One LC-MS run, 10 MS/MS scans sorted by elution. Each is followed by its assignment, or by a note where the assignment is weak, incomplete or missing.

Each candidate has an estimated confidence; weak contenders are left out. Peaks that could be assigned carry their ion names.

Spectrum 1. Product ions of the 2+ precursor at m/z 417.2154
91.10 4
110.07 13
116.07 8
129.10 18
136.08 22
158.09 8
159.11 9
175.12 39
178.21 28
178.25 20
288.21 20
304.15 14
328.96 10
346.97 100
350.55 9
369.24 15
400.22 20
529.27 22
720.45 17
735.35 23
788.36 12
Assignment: no confident match

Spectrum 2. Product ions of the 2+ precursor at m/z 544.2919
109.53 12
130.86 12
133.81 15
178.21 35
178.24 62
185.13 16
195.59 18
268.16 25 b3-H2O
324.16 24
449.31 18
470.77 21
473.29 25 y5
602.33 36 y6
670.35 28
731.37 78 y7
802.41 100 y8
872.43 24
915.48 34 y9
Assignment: ATLAEEGGLAR
Certainty: very strong, 98%

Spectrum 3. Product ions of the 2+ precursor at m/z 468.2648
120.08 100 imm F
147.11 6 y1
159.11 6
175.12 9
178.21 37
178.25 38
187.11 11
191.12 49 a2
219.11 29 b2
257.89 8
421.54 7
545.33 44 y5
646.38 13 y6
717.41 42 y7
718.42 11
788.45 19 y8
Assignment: FAATPSLTK
Certainty: strong, 95%

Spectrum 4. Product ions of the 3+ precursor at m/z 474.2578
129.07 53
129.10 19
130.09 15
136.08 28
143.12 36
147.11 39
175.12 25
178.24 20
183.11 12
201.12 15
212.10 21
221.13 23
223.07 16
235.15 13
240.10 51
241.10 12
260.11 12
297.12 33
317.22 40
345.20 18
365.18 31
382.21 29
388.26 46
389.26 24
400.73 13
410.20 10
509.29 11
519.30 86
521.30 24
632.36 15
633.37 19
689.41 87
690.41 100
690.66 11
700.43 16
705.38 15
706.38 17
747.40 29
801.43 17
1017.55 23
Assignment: unknown

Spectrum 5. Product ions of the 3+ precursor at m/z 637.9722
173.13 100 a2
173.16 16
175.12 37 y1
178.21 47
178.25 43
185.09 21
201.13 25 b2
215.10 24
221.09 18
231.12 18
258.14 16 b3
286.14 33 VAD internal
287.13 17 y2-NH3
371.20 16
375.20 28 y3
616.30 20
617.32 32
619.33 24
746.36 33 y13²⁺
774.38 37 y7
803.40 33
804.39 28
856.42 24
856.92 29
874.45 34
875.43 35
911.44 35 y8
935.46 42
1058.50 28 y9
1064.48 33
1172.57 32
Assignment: SLGYGYVNFHNVADAER
Certainty: strong, 95%

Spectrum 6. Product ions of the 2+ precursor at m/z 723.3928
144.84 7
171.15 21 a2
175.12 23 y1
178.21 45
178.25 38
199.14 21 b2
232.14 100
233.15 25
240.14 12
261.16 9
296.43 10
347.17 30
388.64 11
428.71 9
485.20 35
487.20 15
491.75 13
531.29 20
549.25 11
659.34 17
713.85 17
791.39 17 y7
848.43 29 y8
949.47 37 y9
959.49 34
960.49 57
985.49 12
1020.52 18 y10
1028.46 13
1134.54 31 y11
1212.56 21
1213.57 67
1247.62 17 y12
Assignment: VVINATGPFTDGVR
Certainty: very strong, 99%

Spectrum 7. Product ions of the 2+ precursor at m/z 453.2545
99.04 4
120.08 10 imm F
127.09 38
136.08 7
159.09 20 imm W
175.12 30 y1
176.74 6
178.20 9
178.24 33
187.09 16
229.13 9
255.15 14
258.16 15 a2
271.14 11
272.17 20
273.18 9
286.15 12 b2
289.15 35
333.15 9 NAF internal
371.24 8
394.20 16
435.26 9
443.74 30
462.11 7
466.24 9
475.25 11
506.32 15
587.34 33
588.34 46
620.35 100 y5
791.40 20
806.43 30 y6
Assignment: VWNAFIR
Certainty: moderate, 75%
Not ruled out: something else (very weak, 25%)

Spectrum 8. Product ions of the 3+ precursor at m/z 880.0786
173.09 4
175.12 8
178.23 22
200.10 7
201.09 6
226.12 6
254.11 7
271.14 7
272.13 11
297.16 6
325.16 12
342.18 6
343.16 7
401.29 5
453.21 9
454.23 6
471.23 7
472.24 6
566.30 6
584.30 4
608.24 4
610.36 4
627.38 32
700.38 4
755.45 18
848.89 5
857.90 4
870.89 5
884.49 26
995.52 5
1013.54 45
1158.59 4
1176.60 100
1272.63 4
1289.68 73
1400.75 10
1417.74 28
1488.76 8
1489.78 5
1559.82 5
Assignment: no reliable match

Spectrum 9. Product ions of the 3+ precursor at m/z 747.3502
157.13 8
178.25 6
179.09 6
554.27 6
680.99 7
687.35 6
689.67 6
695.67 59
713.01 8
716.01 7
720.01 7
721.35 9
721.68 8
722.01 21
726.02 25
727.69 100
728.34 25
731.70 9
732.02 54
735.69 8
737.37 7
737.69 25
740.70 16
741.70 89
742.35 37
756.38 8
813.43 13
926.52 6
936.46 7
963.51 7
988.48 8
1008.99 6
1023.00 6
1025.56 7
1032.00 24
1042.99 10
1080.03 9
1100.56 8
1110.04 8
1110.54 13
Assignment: no confident match

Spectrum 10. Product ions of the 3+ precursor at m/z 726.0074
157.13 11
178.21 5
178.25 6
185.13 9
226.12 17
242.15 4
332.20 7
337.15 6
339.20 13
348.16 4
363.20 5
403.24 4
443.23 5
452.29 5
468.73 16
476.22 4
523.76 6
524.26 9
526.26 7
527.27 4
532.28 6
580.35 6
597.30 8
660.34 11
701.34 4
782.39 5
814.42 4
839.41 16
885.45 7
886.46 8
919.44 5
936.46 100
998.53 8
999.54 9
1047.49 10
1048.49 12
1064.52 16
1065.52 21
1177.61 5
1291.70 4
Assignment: unknown

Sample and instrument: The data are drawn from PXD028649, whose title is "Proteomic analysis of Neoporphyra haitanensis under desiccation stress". Organism of origin: Pyropia haitanensis. The study asks how the intertidal red alga Neoporphyra haitanensis responds at the protein level to desiccation and rehydration cycling. Thalli were air-dried to set relative water contents and then rehydrated. These runs compare fully hydrated thalli with thalli dried to 5% relative water content, using label-free proteomics. Conditions of this sample: material: thalli; treatment: hydrated (control). The peptides result from digestion with trypsin. Spectra were recorded on Orbitrap Fusion Lumos using HCD fragmentation.